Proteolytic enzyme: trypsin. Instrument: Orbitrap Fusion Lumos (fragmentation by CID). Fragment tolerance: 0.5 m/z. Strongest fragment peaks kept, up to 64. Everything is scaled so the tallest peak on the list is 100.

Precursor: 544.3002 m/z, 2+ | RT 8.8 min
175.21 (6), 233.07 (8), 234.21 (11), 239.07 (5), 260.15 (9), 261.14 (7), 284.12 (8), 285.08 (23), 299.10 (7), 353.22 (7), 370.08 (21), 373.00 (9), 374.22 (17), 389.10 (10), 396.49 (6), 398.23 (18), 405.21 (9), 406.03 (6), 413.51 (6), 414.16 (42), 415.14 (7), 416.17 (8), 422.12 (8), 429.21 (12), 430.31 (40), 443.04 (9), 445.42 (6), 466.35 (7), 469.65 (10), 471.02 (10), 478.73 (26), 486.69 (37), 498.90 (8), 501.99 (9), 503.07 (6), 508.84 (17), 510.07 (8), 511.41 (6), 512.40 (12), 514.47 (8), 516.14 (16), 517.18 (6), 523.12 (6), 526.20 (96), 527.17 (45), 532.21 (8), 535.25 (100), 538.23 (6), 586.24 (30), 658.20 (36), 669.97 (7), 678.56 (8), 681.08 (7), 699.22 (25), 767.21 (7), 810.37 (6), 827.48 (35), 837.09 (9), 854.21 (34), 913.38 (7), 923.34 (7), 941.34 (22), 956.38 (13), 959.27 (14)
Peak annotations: {"y2": 234.21, "y4": 430.31, "y5": 586.24, "y6": 699.22, "y7": 827.48, "y7 2+": 414.16, "y8": 956.38, "y8 2+": 478.73, "b3": 389.10, "b4": 501.99, "b5": 658.20, "b7": 854.21, "b8": 941.34, "y7-NH3": 810.37, "b8-H2O": 923.34, "a2": 233.07, "a8": 913.38, "parent-H2O 2+": 535.25}
Suggested sequence: MEQLRPVSK (firm)
Matched intensity: 44%